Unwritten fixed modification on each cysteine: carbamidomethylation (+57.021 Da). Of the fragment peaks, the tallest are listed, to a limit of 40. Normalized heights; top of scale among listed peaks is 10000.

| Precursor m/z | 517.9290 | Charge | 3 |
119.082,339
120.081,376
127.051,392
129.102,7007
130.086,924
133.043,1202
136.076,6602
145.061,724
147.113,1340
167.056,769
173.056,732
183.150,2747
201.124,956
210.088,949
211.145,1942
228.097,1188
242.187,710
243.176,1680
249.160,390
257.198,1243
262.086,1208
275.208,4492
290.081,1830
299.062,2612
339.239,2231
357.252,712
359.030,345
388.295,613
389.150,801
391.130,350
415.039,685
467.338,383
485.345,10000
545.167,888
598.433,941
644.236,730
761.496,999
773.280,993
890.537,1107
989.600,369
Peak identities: 147.113: y1 +K, 275.208: y2 +K, 388.295: y3 +I, 485.345: y4 +P, 243.176: y4++, 598.433: y5 +I, 761.496: y6 +Y, 890.537: y7 +E, 989.600: y8 +V, 173.056: b2 +DG, 129.102: y1-H2O, 130.086: y1-NH3, 257.198: y2-H2O, 467.338: y4-H2O, 545.167: b5-H2O, 644.236: b6-H2O, 773.280: b7-H2O, 145.061: a2, 183.150: internal IP-CO, 211.145: internal IP, 242.187: internal IK, 262.086: internal TC, 290.081: internal CE, 339.239: internal PIK, 389.150: internal CEV, 391.130: internal TCE, 133.043: C(cam) immonium, 136.076: Y immonium
Possible identities:
1) DGTCEVEYIPIKK (high)
PTMs: only the fixed ones
Theoretical neutral mass: 1550.7650 Da
Backbone bonds with an ion: 9 of 12
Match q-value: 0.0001
Source protein: Uncharacterized protein (DPMN_118122, A0A9D4JN80)

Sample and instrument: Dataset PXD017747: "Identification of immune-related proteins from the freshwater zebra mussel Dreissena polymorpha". Taxonomy: Dreissena polymorpha. The protease here was trypsin. Mass spectrometer: Q Exactive HF.